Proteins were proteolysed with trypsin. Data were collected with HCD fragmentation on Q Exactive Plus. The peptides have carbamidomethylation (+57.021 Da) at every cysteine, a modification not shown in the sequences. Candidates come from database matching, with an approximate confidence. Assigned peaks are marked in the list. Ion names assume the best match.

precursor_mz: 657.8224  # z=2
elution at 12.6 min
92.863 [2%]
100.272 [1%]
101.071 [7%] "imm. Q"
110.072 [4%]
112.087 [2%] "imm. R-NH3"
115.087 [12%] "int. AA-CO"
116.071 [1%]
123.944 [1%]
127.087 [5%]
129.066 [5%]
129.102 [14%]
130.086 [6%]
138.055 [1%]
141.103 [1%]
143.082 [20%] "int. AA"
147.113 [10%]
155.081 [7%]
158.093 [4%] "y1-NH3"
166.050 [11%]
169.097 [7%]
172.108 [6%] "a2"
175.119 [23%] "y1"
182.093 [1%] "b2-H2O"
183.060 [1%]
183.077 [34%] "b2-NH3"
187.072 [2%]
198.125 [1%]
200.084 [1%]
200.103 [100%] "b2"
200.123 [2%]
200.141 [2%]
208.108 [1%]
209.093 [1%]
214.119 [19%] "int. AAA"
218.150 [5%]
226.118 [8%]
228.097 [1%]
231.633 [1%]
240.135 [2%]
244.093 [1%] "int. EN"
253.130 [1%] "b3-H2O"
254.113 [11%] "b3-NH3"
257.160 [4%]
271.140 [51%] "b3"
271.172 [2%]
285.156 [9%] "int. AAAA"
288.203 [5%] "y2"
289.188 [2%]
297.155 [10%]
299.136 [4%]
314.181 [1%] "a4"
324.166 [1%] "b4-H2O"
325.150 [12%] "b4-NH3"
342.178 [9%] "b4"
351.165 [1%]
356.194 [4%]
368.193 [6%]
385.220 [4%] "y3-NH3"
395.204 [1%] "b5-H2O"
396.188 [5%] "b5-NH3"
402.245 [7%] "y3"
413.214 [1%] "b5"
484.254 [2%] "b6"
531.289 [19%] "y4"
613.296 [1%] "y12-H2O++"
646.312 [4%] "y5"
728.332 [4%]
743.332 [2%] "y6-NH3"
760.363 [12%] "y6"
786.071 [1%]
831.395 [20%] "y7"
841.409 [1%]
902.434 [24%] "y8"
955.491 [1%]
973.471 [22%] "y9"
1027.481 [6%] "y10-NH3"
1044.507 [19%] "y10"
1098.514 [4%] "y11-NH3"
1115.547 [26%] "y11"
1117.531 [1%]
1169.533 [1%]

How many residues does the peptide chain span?
It contains 13 residues.

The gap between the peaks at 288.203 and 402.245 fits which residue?
Observed difference: 114.042. Matching residue: asparagine (N). Residue mass: 114.043.

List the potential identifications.
AQAAAAANDENLR
Match probability: 99%

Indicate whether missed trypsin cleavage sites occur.
None were missed.

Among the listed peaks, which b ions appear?
b2, b3, b4, b5 and b6.

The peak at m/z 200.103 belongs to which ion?
Ion b2 is the peak at m/z 200.103: the first 2 residues (AQ), charge 1+.

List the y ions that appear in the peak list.
y1, y2, y3, y4, y5, y6, y7, y8, y9, y10 and y11.